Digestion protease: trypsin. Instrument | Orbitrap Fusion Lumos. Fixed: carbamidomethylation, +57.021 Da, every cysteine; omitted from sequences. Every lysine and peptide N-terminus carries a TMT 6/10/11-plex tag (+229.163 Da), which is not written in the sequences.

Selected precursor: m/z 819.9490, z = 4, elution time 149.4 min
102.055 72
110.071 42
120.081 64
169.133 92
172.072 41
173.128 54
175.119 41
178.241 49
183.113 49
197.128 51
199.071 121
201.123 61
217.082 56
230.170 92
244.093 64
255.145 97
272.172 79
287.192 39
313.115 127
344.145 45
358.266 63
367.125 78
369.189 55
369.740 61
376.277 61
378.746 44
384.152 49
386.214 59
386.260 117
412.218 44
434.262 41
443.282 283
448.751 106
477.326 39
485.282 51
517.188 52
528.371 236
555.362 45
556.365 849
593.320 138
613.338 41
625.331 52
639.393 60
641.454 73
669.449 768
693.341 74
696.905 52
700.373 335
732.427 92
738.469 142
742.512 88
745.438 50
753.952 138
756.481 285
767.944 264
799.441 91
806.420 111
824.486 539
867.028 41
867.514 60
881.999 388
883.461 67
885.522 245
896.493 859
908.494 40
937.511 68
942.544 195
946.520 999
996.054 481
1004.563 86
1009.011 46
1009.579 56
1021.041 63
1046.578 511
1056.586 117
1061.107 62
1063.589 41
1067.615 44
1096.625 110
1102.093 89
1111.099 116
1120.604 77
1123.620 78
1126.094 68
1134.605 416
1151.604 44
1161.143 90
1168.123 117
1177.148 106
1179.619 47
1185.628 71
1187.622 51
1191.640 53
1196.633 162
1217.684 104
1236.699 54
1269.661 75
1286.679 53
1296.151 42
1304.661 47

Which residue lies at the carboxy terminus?
The residue is arginine (R).

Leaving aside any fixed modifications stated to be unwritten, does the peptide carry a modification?
None to report.

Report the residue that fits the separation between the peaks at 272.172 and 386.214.
The difference is 114.042, which corresponds to asparagine (N), residue mass 114.043.

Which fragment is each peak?
y1 +R 175.119 | y2 +P 272.172 | y3 +N 386.214 | y4 +V 485.282 | y5 +Q 613.338 | y6 +S 700.373 | y7 +V 799.441 | y8 +P 896.493 | y8^2 448.751 | y9 +I 1009.579 | y10 +N 1123.620 | y11 +L 1236.699 | y12^2 +R 696.905 | y13^2 +A 732.427 | y14^2 +A 767.944 | y15^2 +I 824.486 | y16^2 +D 881.999 | y17^2 +E 946.520 | y18^2 +V 996.054 | y19^2 +T 1046.578 | y20^2 +E 1111.099 | y21^2 +N 1168.123 | y22^2 +G 1196.633 | y24^2 +SE 1304.661 | b1 +G 287.192 | b2 +V 386.260 | b3 +G 443.282 | b4 +I 556.365 | b5 +I 669.449 | b6 +S 756.481 | b7 +E 885.522 | b8 +G 942.544 | b9 +N 1056.586 | b10 +E 1185.628 | b11 +T 1286.679 | b18^2 1021.041 | b20^2 +LN 1134.605 | y2-NH3 255.145 | y3-NH3 369.189 | y17-H2O^2 937.511 | y20-H2O^2 1102.093 | y22-H2O^2 1187.622 | y24-NH3^2 1296.151 | b6-H2O 738.469 | b7-H2O 867.514 | b11-NH3 1269.661 | b20-NH3^2 1126.094 | a2 358.266 | a4 528.371 | a5 641.454 | internal-PV-CO 169.133 | internal-GN 172.072 | internal-IS-CO 173.128 | internal-IS-H2O 183.113 | internal-PV 197.128 | internal-SE-H2O 199.071 | internal-IS 201.123 | internal-SE 217.082 | internal-NE 244.093 | internal-VED 344.145 | internal-PVSQ 412.218 | internal-PVSQVN 625.331 | immonium E 102.055 | whole tag 230.170

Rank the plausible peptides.
GVGIISEGNETVEDIAARLNIPVSQVNPR
Chance of being right: 0.99